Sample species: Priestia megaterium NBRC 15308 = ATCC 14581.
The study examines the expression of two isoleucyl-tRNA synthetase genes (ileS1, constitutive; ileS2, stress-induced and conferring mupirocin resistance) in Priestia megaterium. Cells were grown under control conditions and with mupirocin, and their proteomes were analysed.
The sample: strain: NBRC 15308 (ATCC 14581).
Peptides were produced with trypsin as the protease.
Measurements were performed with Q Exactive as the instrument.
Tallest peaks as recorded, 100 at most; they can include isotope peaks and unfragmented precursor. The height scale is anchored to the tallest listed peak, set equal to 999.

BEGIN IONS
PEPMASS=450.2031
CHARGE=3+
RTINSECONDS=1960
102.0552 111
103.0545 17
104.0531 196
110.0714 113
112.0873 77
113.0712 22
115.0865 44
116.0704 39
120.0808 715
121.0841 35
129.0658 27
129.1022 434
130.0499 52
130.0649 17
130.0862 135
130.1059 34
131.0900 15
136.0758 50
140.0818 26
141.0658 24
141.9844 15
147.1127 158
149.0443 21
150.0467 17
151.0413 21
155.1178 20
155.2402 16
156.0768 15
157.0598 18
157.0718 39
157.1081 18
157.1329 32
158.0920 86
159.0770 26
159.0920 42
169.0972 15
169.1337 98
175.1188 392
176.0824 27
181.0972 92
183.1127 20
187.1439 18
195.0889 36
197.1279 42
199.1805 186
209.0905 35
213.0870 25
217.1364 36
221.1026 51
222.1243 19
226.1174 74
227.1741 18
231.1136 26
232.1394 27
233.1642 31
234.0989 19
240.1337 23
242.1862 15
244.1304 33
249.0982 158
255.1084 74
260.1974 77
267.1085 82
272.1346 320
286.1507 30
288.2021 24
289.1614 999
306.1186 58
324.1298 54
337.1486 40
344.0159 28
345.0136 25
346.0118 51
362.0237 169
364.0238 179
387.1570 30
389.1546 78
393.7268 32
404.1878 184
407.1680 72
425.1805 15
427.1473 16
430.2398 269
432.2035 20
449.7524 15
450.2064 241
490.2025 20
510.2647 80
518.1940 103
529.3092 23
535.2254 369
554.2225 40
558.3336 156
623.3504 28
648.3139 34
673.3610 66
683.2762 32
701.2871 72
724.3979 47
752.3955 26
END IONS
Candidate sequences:
1. EHGTEFLMDNR (confident)
Formula: C56H85N17O20S | Theoretical neutral mass: 1347.5877 Da | Error: -0.2 ppm | Explained intensity: 51% | Species: Priestia megaterium | Measured neutral mass: 1347.587 Da
Fragment matches:
* 175.1188 = y1
* 289.1614 = y2
* 404.1878 = y3
* 535.2254 = y4
* 648.3139 = y5
* 267.1085 = b2
* 324.1298 = b3
* 425.1805 = b4
* 554.2225 = b5
* 701.2871 = b6
* 157.1081 = y1-H2O
* 158.0920 = y1-NH3
* 272.1346 = y2-NH3
* 249.0982 = b2-H2O
* 306.1186 = b3-H2O
* 407.1680 = b4-H2O
* 683.2762 = b6-H2O
* 102.0552 = a1
* 141.0658 = internal-GT-H2O
* 159.0770 = internal-GT
* 195.0889 = internal-HG
* 104.0531 = M immonium
* 110.0714 = H immonium
* 112.0873 = R-NH3 immonium
* 120.0808 = F immonium
* 121.0841 = F immonium M+1